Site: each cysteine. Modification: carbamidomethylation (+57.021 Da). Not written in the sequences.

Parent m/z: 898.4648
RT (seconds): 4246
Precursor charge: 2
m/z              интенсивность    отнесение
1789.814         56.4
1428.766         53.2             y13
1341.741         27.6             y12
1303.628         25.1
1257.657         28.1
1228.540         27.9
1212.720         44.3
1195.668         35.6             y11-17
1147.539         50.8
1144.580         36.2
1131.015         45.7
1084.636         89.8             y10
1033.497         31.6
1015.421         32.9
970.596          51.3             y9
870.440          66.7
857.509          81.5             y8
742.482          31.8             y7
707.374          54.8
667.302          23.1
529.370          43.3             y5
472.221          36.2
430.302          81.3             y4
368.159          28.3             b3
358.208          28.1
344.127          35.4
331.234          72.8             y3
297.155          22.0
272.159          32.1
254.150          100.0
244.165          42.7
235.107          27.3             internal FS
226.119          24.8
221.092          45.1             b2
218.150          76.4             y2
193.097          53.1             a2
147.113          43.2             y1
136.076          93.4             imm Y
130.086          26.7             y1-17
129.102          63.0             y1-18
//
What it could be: {"GYFSEQNLDNVVVIAK": "secure"}
Molecular formula: C81H126N20O26
Mass error: -0.1 ppm
Explained intensity: 55%
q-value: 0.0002
From protein: TonB-linked outer membrane receptor P92 (PBR_1253, D8DTK2)
Taxon: Segatella baroniae
Observed mass: 1794.915 Da
Order not shown by the fragments: G1-Y2, E5-Q6, N10-V11
Apparently also in the isolation window: ASIYPMDKPMEEGVNYYTTFNPK, charge 3, m/z 899.08; its peaks: y2 244.165, b3 272.159, y3 358.208, y6 707.374, y7 870.440, y8 1033.497, y9 1147.539, y11 1303.628, y15 1789.814

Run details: Sample species: Segatella baroniae B14. The digesting enzyme was trypsin. Spectra were recorded on Q Exactive HF using HCD fragmentation.